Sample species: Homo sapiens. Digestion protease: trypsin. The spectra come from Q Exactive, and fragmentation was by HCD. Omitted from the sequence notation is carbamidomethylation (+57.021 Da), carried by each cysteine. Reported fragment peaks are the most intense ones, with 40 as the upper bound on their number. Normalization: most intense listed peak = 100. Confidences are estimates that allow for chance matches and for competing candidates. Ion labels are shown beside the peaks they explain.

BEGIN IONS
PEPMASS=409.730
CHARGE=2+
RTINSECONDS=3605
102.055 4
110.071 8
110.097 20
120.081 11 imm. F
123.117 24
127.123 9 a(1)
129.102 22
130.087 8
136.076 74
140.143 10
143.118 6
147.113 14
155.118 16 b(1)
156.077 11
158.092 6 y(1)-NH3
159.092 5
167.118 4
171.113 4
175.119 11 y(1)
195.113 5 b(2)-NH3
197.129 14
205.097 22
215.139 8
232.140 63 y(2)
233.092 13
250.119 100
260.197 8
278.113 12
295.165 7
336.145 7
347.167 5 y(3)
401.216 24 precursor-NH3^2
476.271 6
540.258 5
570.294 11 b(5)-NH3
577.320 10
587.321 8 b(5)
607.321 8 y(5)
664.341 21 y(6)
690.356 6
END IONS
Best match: [+26.0157]-KGFIDGR (90%)
Theoretical neutral mass: 817.4446 Da
Explained intensity: 31%
Backbone bonds with an ion: 5 of 6
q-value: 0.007
Species: Homo sapiens
Measured neutral mass: 817.445 Da
Order not fixed by the main ion series: F3-I4